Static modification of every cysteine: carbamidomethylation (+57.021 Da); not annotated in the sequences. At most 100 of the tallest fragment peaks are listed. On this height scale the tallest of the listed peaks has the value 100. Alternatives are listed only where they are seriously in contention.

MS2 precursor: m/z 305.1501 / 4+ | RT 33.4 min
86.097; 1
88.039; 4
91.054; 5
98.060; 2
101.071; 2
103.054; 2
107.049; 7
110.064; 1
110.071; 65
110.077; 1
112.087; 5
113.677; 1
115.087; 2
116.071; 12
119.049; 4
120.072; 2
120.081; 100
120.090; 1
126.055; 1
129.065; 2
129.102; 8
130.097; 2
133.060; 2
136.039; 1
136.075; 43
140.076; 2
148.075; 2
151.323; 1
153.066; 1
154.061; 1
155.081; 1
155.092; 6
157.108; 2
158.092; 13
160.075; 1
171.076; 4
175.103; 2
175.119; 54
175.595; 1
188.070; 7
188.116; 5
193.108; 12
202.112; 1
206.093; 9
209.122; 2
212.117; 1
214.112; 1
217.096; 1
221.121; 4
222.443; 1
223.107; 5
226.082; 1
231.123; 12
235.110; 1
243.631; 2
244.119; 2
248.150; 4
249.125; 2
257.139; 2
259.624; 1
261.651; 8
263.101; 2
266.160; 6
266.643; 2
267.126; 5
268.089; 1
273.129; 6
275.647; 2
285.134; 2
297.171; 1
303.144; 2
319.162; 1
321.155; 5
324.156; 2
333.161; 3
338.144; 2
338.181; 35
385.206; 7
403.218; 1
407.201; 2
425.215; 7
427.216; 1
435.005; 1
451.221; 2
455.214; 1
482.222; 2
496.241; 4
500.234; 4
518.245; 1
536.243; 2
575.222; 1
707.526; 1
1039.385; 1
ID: HKHFDQSYR
Probability correct: 99%
Alternatives: none
Mods: none; Chemical formula: C54H76N18O15; Theoretical neutral mass: 1216.5738 Da; Precursor error: -2.0 ppm; Intensity explained: 68%; Backbone bonds with an ion: 7 of 8; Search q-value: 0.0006; From protein: Myomesin 2 (Myom2, Q14BI5); Organism: Mus musculus; Neutral mass: 1216.571 Da; Order not shown by the fragments: H1-K2
Matched peaks: 88.039 D immonium | 101.071 Q immonium | 110.071 H immonium | 112.087 R-17 immonium | 120.081 F immonium | 136.075 Y immonium | 157.108 y1-18 | 158.092 y1-17 | 175.119 y1 | 193.108 b3-18^2 | 202.112 b3^2 | 222.443 b5^3 | 248.150 b2-18 | 257.139 internal HF-28 | 263.101 internal FD | 266.160 b2 | 266.643 b4-18^2 | 275.647 b4^2 | 285.134 internal HF | 321.155 y2-17 | 324.156 b5-18^2 | 333.161 b5^2 | 338.181 y2 | 385.206 b3-18 | 403.218 b3 | 407.201 y3-18 | 425.215 y3 | 536.243 y4-17

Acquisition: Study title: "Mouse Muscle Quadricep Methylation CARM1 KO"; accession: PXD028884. The sample was obtained from Mus musculus. Sample conditions: material: quadriceps muscle; genotype: CARM1 muscle knockout; extract: monomethyl arginine immunoaffinity enrichment. Enzyme: trypsin. Instrument used: Q Exactive HF. Fragmentation used: HCD.